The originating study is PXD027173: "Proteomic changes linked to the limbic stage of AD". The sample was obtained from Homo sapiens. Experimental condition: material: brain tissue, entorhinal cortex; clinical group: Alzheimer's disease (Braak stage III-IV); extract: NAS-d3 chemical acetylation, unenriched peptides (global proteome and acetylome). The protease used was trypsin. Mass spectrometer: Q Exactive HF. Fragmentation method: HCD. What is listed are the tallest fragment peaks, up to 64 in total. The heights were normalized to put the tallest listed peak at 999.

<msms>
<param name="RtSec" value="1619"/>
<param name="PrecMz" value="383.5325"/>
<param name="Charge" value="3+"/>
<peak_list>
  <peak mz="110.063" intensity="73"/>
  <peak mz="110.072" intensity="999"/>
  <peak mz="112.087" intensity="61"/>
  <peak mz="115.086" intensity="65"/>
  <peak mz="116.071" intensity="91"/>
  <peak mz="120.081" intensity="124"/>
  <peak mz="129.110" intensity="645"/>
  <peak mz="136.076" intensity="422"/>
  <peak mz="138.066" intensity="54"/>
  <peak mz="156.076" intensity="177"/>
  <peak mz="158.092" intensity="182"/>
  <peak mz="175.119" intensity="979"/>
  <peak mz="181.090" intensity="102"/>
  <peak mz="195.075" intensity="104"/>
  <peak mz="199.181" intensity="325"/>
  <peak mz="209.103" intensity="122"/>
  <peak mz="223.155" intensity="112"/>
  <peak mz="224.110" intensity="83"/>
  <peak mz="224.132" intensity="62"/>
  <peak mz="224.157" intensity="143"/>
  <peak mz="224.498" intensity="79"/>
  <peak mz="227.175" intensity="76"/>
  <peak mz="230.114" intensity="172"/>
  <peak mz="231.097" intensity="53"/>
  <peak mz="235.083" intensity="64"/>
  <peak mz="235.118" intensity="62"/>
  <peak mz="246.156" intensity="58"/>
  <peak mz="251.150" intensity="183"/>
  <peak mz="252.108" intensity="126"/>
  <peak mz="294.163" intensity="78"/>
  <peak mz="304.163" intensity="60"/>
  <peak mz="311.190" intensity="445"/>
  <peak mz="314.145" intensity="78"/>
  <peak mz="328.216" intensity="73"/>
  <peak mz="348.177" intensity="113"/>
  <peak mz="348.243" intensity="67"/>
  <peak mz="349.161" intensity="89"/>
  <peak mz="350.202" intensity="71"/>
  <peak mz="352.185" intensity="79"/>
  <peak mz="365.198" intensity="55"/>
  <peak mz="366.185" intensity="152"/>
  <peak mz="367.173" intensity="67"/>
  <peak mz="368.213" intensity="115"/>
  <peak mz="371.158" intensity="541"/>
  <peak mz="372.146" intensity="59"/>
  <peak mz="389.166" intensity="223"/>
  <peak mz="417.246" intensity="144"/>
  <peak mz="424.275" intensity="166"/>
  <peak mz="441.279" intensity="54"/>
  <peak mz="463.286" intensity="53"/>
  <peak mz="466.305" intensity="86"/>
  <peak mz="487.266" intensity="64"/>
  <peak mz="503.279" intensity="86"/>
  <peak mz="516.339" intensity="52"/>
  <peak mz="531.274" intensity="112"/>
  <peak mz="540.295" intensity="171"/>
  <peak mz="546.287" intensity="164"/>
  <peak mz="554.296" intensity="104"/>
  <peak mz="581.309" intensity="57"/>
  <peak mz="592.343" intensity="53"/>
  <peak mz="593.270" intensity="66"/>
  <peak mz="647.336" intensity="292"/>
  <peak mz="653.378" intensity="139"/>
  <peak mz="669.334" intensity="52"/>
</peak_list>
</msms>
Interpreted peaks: y1+ +R at 175.119; y2+ +E at 304.163; y3+ +L at 417.246; y4+ +E at 546.287; y5+ +T at 647.336; b2+ +HN at 252.108; b3+ +H at 389.166; y1-NH3+ at 158.092; b2-NH3+ at 235.083; b3-H2O+ at 371.158; b3-NH3+ at 372.146; a2+ at 224.110; imm H at 110.072; imm R-NH3 at 112.087
Peptide matches:
#1 HNHITELER (0.99)
Modified residues: none; Calculated mass: 1147.5734 Da; Intensity explained: 39%; Cleavages seen: 7 of 8; Protein: Leucine-rich repeat transmembrane neuronal protein 2 (LRRTM2, O43300); Position in protein: 70-78; Protein's organism: Homo sapiens; Observed mass: 1147.576 Da; Order not fixed by the main ion series: H1-N2